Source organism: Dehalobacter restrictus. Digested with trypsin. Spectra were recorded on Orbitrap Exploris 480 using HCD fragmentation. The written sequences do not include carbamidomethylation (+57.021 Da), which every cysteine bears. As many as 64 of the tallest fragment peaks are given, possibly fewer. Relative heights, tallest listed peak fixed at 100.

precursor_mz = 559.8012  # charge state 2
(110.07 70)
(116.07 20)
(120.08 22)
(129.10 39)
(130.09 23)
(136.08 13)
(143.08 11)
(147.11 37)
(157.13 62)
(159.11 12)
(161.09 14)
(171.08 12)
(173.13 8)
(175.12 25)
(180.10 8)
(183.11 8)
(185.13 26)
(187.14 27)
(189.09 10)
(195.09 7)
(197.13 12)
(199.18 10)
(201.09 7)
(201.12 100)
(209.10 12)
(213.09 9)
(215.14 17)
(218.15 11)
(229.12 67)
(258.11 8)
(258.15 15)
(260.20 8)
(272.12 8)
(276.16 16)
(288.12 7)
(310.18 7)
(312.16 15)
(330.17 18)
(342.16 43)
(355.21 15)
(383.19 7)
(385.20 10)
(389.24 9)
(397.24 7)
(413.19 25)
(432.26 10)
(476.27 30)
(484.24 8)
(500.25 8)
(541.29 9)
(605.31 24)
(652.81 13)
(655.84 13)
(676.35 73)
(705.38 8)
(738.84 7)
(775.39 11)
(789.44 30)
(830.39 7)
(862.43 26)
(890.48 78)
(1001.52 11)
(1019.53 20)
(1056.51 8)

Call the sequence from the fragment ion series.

At charge 2+, a precursor m/z of 559.8012 gives a neutral mass of 1117.588 Da.

The y series is read from the C-terminus and starts from water plus a proton (19.018):
y1 147.11: +128.09 = K
y2 276.16: +129.05 = E
y3 389.24: +113.08 = L/I
y4 476.27: +87.03 = S
y5 605.31: +129.04 = E
y6 676.35: +71.04 = A
y7 789.44: +113.09 = L/I
y8 890.48: +101.04 = T
y9 1019.53: +129.05 = E
Remainder from the last y ion to MH+: 99.07 = V

b series from the N-terminal end, starting value H+ (1.007):
b2 229.12: +228.11 = a gap (could be D + L/I, or E + V, or M + P, in either order)
b3 330.17: +101.05 = T

This spectrum was matched to VETLAESIEK, which has a computed mass of 1117.587 Da. The masses do not tell L from I, so that choice is not read from the ladders.

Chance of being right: 99%
Interpreted peaks: 129.10 is y1-H2O, 130.09 is y1-NH3, 147.11 is y1, 157.13 is internal LA-CO, 185.13 is internal LA, 187.14 is internal TL-CO, 197.13 is internal TL-H2O, 201.09 is internal AE, 201.12 is a2, 215.14 is internal TL, 229.12 is b2, 258.15 is y2-H2O, 276.16 is y2, 288.12 is internal AES, 312.16 is b3-H2O, 330.17 is b3, 389.24 is y3, 476.27 is y4, 605.31 is y5, 676.35 is y6, 789.44 is y7, 890.48 is y8, 1001.52 is y9-H2O, 1019.53 is y9